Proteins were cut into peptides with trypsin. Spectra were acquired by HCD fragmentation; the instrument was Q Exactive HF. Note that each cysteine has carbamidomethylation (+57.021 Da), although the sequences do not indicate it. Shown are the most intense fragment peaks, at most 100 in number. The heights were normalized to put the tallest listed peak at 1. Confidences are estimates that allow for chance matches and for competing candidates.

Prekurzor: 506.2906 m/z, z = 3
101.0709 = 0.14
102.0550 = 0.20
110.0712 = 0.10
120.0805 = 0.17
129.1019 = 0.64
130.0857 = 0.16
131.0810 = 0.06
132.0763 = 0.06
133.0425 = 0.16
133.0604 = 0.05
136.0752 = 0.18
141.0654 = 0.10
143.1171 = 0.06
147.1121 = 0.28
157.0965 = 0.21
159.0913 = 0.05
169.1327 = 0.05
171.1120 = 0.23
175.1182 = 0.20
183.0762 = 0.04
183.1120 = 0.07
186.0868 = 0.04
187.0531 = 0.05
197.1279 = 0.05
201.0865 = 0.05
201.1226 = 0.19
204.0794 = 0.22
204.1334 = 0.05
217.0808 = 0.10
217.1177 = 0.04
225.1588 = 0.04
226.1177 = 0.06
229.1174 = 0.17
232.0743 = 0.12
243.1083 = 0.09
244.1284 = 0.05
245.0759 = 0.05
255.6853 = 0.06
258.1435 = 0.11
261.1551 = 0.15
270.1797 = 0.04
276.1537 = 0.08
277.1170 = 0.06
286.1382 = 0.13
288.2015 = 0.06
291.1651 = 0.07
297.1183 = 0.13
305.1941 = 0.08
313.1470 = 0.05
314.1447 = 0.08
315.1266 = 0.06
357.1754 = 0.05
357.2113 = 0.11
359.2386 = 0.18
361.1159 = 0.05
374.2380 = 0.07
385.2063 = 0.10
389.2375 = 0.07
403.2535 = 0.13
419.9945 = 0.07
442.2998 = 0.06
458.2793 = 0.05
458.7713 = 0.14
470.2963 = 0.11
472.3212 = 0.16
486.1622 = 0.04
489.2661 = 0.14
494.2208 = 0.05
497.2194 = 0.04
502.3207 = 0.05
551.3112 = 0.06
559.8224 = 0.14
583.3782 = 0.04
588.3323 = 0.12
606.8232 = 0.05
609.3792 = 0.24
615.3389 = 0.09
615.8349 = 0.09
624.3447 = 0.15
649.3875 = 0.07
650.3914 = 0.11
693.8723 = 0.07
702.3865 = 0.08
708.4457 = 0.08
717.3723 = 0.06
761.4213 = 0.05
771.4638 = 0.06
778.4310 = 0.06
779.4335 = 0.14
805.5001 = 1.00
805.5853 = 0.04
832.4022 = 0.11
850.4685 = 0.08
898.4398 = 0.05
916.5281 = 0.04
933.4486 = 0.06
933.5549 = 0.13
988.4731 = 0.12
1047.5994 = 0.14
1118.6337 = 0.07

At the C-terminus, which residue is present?
Arginine [R].

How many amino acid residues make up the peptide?
Number of residues: 14.

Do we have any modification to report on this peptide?
Yes. On the peptide: deamidation on Q4.

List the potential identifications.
{"IGVQ[Deamidated]ANQPVHIALR": "high"}

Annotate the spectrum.
m/z 805.5001: y7
m/z 609.3792: y5
m/z 171.1120: b2
m/z 175.1182: y1
m/z 359.2386: y3
m/z 472.3212: y4
m/z 624.3447: y11^2
m/z 101.0709: Imm-Q
m/z 559.8224: y10^2
m/z 1047.5994: y9
m/z 458.7713: y8-NH3^2
m/z 403.2535: y7^2
m/z 286.1382: int(GVQ[Deamidated])
m/z 933.5549: y8
m/z 110.0712: Imm-H
m/z 615.8349: y11-NH3^2
m/z 314.1447: int(ANQ)
m/z 708.4457: y6
m/z 305.1941: y5^2
m/z 702.3865: y13^2
m/z 693.8723: y13-NH3^2
m/z 1118.6337: y10
m/z 551.3112: y10-NH3^2
m/z 288.2015: y2
m/z 315.1266: int(Q[Deamidated]AN)
m/z 143.1171: a2
m/z 606.8232: b12-NH3^2
m/z 357.1754: int(GVQ[Deamidated]A)
m/z 270.1797: b3
m/z 916.5281: y8-NH3

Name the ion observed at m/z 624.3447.
Assignment for m/z 624.3447: y11^2, i.e. the last 11 residues (QANQPVHIALR), charge 2+.

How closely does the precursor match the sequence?
Compared with the calculated m/z (506.2913), the error amounts to -1.4 ppm.

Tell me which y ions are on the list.
y1, y2, y3, y4, y5, y6, y7, y8, y9, y10, y11 and y13.

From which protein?
NADH dehydrogenase [ubiquinone] 1 alpha subcomplex subunit 8 (LOC116296624, A0A6P8HVU3, Actinia tenebrosa), residues 114 to 127.